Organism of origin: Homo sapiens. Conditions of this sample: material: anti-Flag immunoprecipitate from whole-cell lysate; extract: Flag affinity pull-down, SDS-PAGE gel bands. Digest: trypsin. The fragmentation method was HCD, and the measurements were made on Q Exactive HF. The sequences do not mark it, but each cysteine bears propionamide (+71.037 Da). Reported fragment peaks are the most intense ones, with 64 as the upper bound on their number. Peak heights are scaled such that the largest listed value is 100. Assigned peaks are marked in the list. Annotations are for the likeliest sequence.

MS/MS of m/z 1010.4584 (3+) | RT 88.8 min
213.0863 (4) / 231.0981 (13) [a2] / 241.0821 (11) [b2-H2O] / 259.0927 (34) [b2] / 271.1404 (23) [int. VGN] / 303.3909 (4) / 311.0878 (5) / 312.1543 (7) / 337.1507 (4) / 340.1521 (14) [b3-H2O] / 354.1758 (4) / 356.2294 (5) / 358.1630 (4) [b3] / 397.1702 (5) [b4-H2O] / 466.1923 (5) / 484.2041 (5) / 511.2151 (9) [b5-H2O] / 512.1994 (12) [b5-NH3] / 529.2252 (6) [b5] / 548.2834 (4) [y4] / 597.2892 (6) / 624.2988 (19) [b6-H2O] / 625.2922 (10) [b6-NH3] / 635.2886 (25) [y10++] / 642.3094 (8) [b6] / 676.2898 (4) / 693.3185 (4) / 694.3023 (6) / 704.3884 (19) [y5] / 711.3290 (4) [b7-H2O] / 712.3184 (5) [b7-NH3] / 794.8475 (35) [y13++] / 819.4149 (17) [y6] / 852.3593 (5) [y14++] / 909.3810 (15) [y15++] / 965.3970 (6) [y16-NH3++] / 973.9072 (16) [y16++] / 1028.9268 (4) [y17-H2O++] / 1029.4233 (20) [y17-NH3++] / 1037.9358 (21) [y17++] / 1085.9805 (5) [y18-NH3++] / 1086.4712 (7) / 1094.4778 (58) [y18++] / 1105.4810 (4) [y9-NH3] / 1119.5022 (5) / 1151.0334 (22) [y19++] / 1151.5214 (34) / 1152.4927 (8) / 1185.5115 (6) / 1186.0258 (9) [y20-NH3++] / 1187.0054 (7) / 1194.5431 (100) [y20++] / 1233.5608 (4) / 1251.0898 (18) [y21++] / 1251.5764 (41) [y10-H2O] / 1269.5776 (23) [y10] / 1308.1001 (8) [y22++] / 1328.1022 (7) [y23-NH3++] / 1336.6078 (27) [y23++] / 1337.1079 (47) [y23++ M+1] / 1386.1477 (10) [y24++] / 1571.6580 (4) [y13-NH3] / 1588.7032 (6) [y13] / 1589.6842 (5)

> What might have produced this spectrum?
EEVGNISILQENDFGDFGMDDREIMR - 99%

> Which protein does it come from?
Double-strand-break repair protein rad21 homolog (RAD21, O60216), residues 147 to 172.

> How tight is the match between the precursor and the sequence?
Theoretical m/z = 1010.4587, thus error = -0.3 ppm.

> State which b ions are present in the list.
b2, b3, b5 and b6.

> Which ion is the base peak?
m/z 1194.5431: y20++, the last 20 residues (SILQENDFGDFGMDDREIMR), charge 2+.